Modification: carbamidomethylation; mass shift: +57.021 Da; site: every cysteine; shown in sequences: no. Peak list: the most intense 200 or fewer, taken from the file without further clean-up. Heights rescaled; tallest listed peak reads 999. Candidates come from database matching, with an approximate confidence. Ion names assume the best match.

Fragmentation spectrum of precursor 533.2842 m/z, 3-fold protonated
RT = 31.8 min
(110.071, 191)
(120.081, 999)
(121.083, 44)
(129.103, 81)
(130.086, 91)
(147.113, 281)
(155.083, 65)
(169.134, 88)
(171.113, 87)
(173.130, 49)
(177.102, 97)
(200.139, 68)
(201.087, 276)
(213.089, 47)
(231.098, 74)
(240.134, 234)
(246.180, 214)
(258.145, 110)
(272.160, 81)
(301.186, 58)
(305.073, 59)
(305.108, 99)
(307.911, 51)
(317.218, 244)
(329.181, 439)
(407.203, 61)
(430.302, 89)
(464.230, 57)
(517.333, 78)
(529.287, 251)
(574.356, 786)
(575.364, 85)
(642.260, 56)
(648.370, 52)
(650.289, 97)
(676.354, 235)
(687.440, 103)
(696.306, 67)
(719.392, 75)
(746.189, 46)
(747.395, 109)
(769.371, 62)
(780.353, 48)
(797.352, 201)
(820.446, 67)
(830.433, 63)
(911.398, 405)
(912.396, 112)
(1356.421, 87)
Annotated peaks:
  147.113 y1
  246.180 y2
  317.218 y3
  430.302 y4
  517.333 y5
  574.356 y6
  687.440 y7
  407.203 b4
  464.230 b5
  650.289 b7
  797.352 b8
  911.398 b9
  129.103 y1-H2O
  130.086 y1-NH3
  171.113 a2
  240.134 internal IGS-H2O
  258.145 internal IGS
  272.160 internal SIA
  329.181 internal GSIA
  110.071 imm H
  120.081 imm F
  121.083 imm F M+1
  575.364 y6 M+1
  912.396 b9 M+1
Interpretation: TPAHGEGFNIGSIAVK
Chance of being right: 0.99
Chemical formula: C71H112N20O22 | Theoretical neutral mass: 1596.8260 Da | Cleavages seen: 11 of 15 | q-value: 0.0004 | Source protein: hydroxyacylglutathione hydrolase (SMACR_02597, A0A8S9A722) | Position in protein: 121-136 | Species: Sordaria macrospora | Measured neutral mass: 1596.831 Da

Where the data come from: In terms of species, the sample is from Sordaria macrospora. Sample details: genotype: wild type; medium: SWG medium. Digestion of the proteins employed trypsin. Mass spectrometer Q Exactive HF, fragmentation HCD.